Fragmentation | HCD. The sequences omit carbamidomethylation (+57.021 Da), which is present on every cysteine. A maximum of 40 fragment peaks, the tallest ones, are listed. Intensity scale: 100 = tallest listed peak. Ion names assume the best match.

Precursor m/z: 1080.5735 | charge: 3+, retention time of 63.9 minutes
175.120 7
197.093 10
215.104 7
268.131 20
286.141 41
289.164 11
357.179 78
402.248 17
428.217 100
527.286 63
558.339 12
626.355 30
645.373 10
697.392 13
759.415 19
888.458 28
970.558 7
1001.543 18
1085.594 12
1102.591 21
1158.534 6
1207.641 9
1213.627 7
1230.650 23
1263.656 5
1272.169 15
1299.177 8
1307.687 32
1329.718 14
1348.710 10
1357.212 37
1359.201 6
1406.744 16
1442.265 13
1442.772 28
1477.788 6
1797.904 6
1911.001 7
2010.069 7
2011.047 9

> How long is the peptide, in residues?
30 residues long.

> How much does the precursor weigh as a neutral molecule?
Mass (neutral) 3238.699 Da, computed as (m/z − 1.00728) × 3.

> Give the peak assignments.
b5 at 428.217 | b4 at 357.179 | b6 at 527.286 | b3 at 286.141 | y24 2+ at 1357.212 | y23 2+ at 1307.687 | b7 at 626.355 | y26 2+ iso1 at 1442.772 | y8 at 888.458 | y11 at 1230.650 | y10 at 1102.591 | b3-H2O at 268.131 | y7 at 759.415 | y9 at 1001.543 | y3 at 402.248 | y25 2+ at 1406.744 | y22 2+ at 1272.169 | y12 at 1329.718 | y26 2+ at 1442.265 | b8 at 697.392 | y19 2+ at 1085.594 | y5 at 558.339 | y2 at 289.164 | y24-NH3 2+ at 1348.710 | y6 at 645.373 | b2-H2O at 197.093 | y21 2+ at 1207.641 | y11-NH3 at 1213.627 | b2 at 215.104 | y1 at 175.120 | y17 2+ at 970.558 | y27 2+ at 1477.788 | b17 at 1797.904 | y22-NH3 2+ at 1263.656

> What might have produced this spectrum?
[+42.0106]-ATAAAVVAEEDTELRDLLVQTLENSGVLNR, 0.99

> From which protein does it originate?
Centrosomal protein 43 (CEP43, O95684), residues 3 to 32.

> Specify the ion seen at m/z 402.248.
At m/z 402.248: y3, corresponding to the last 3 residues (LNR), charge 1+.